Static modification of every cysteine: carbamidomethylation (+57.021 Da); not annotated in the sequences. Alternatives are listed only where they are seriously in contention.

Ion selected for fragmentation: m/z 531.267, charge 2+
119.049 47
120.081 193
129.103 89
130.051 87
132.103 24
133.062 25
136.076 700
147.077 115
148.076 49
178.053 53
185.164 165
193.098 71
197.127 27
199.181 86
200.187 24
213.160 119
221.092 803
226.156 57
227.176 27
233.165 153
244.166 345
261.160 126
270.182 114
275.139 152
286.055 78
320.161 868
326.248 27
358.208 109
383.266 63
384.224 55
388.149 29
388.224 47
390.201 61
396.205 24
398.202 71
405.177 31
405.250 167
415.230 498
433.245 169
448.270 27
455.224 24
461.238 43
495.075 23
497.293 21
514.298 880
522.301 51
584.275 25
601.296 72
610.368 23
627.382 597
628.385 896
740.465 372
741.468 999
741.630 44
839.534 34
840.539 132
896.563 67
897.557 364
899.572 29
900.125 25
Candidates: {"FLEAPVSGNQ": "likely, 70%", "other": "unlikely, 30%"}
Measured neutral mass: 1060.519 Da
Labelled peaks: [(120.081, "imm. F"), (130.051, "y1-17"), (147.077, "y1"), (233.165, "a2"), (261.160, "b2"), (388.149, "y4-17"), (390.201, "b3"), (405.177, "y4"), (433.245, "a4"), (461.238, "b4"), (584.275, "y6-17"), (601.296, "y6")]

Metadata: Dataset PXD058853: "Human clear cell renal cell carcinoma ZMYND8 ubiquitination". Taxon: Homo sapiens. The sample: strain: HEK293T; material: cell lysate immunoprecipitate; genotype: overexpression of tagged ZMYND8, ubiquitin and SPOP. The enzyme used for digestion was trypsin. The experiment used LTQ Orbitrap Elite as its mass spectrometer. Fragments with a clear isotope pattern were recalculated as singly charged ions.